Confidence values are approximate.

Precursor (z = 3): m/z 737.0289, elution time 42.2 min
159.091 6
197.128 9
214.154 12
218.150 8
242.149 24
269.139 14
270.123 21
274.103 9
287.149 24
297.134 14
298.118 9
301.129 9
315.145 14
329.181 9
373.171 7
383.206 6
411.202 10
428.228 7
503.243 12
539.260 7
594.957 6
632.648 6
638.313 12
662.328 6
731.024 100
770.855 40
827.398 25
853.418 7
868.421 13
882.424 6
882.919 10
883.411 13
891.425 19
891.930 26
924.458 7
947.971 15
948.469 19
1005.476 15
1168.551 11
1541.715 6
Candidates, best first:
#1 QWIQISDAVYHMVYEQAK 99%
Modifications: none
Molecular formula: C101H149N25O29S
Calculated mass: 2208.0674 Da
Share of listed intensity explained: 86%
Bond coverage: 9 of 17
Observed mass: 2208.065 Da
Assignments:
immonium W 159.09
int IQ-CO 214.15
y2 218.15
int IQ 242.15
int SDA 274.10
a2 287.15
b2-H2O 297.13
b2-NH3 298.12
int YH 301.13
b2 315.15
y3-NH3 329.18
int SDAV 373.17
b3-NH3 411.20
b3 428.23
y8^2 503.24
b4-NH3 539.26
y5 638.31
b11-H2O^2 662.33
precursor-H2O^3 731.02
y13^2 770.86
y14^2 827.40
b7-H2O 853.42
y7 868.42
y15-H2O^2 882.42
y15-NH3^2 882.92
y15^2 891.43
y15^2 13C 891.93
b8-H2O 924.46
y16^2 947.97
y16^2 13C 948.47
y8 1005.48
y9 1168.55

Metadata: Proteins were cut into peptides with trypsin. Fragmented using HCD.